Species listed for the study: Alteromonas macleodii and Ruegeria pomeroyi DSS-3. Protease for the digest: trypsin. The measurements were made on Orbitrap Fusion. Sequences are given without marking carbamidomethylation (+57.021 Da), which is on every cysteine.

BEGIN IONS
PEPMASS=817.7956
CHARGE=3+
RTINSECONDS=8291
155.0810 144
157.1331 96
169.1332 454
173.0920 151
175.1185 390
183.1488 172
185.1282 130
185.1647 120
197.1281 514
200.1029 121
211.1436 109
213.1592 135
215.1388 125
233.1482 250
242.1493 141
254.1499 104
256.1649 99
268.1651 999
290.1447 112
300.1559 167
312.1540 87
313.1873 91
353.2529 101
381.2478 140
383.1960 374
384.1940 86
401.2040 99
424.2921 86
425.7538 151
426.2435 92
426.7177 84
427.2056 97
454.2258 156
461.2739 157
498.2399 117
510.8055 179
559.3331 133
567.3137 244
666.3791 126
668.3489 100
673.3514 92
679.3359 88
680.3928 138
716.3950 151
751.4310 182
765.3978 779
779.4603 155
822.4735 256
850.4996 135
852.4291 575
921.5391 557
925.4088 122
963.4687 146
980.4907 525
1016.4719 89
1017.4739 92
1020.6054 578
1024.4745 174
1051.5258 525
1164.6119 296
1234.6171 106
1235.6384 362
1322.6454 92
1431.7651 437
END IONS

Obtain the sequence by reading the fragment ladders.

Precursor neutral mass is 2450.365 Da (m/z 817.7956, charge state 3+).

y ladder (C-terminus first), start = water + proton (19.018):
y1 175.1185: +156.1007 = R
y2 290.1447: +115.0262 = D
y3 427.2056: +137.0609 = H
y4 498.2399: +71.0343 = A
y6 668.3489: +170.1090 = a gap, perhaps A + V, or G + L/I
y7 765.3978: +97.0489 = P
y8 852.4291: +87.0313 = S
y9 980.4907: +128.0616 = Q
y10 1051.5258: +71.0351 = A
y11 1164.6119: +113.0861 = L/I
y12 1235.6384: +71.0265 = A
y14 1431.7651: +196.1267 = a gap, perhaps P + V
Beyond the last y ion, up to the whole peptide (MH+): 1019.61 = a gap, not read here

From a start of one proton (1.007), the b ions read from the N-terminal end:
b2 197.1281: +196.1208 = a gap, perhaps P + V
b3 254.1499: +57.0218 = G
b? 666.3791: +412.2292 = a gap, not read here
b? 779.4603: +113.0812 = L/I
b? 850.4996: +71.0393 = A
b? 921.5391: +71.0395 = A
b? 1020.6054: +99.0663 = V

Result: <196.1208>G<412.2292>LAAV<196.1267>ALAQSP<170.1090>AHDR, incomplete where a mass is shown. Leu and Ile weigh the same, so both are written L.

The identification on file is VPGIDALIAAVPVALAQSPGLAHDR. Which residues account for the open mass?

The gap of 196.1208 is VP, calculated 196.121.
The gap of 412.2292 is IDAL, calculated 412.232.
The gap of 196.1267 is PV, calculated 196.121.
The gap of 170.1090 is GL, calculated 170.106.
The peptide's calculated mass is 2450.365 Da.

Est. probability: 98%
Ion assignments: PGI internal = 268.1651; y7 = 765.3978; b11 = 1020.6054; y8 = 852.4291; b10 = 921.5391; y9 = 980.4907; y10 = 1051.5258; b2 = 197.1281; a2 = 169.1332; y14 = 1431.7651; y1 = 175.1185; y12 = 1235.6384; y11 = 1164.6119; PGIDAL internal = 567.3137; IDA internal = 300.1559; PGIDA internal = 454.2258; b8 = 779.4603; y9-NH3 = 963.4687; PG internal = 155.0810; AAV internal = 242.1493; PVAL internal = 381.2478; b9 = 850.4996; AL internal = 185.1282; b7 = 666.3791; AQ internal = 200.1029; y4 = 498.2399; y2 = 290.1447; b3 = 254.1499; y6 = 668.3489; IAA internal = 256.1649; y3 = 427.2056; AL-CO internal = 157.1331; LAQ internal = 313.1873; y8(2+) = 426.7177
Probable co-eluting peptide: VLMLDEPTAGVSPIVMDELFDR (3+), giving b2 = 213.1592; y5 = 679.3359; y7 = 925.4088; y8 = 1024.4745; y10 = 1234.6171